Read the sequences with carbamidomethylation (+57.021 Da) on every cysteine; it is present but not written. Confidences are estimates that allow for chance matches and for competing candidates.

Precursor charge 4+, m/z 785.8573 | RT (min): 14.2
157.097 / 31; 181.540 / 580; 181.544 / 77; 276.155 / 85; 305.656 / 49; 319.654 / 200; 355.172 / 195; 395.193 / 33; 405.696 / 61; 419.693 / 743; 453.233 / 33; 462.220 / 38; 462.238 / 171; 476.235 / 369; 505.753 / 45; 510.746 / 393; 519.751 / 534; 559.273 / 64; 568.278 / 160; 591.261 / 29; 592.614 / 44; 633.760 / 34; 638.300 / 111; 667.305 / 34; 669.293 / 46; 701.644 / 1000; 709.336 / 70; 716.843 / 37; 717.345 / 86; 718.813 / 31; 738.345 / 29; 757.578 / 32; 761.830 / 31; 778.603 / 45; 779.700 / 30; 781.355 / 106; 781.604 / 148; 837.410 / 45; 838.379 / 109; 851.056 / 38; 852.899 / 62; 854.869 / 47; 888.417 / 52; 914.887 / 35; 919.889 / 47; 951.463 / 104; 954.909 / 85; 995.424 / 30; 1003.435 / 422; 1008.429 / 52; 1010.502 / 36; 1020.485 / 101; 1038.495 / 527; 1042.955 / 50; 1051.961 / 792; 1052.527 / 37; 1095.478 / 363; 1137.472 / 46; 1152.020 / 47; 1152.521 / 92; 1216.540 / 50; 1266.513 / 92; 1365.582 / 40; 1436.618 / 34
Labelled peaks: 276.16 is y2 +EK, 462.22 is y4 +GE, 591.26 is y5 +E, 1008.43 is y8 +CKE, 1137.47 is y9 +E, 1266.51 is y10 +E, 633.76 is y10²⁺, 1365.58 is y11 +V, 1436.62 is y12 +A, 718.81 is y12²⁺, 854.87 is y15²⁺ +SGQ, 954.91 is y17²⁺ +AE, 1003.44 is y18²⁺ +P, 669.29 is y18³⁺, 1051.96 is y19²⁺ +P, 701.64 is y19³⁺, 1095.48 is y20²⁺ +S, 1152.02 is y21²⁺ +I, 1216.54 is y22²⁺ +E, 638.30 is b5, 319.65 is b5²⁺, 709.34 is b6 +A, 355.17 is b6²⁺, 838.38 is b7 +E, 419.69 is b7²⁺, 951.46 is b8 +I, 476.24 is b8²⁺, 1038.50 is b9 +S, 519.75 is b9²⁺, 568.28 is b10²⁺ +P, 716.84 is b13²⁺ +PAE, 852.90 is b16²⁺ +SGQ, 888.42 is b17²⁺ +A, 592.61 is b17³⁺, 1042.96 is y19-H2O²⁺, 1020.49 is b9-H2O, 510.75 is b9-H2O²⁺, 559.27 is b10-H2O²⁺, 1010.50 is a9, 781.36 is p-H2O⁴⁺, 781.60 is p-NH3⁴⁺, 395.19 is int PPAE, 1152.52 is y21²⁺ iso1
Best candidate: REQSHAEISPPAESGQAVEECKEEGEEK [confident, 99%]
Bonds covered: 16 of 27
Protein: A-kinase anchor protein 12 (AKAP12, Q02952)
Organism: Homo sapiens
Residues whose order the peaks leave open: R1-H5, A12-E13, S14-Q16, C21-E23, G25-E26, E27-K28

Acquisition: The sample analysed here came from Homo sapiens. Sample conditions: treatment: in situ SDA crosslinking with UV; fraction: SEC fraction 7. The peptides come from proteins digested with trypsin. Tandem mass spectra were obtained on Orbitrap Eclipse.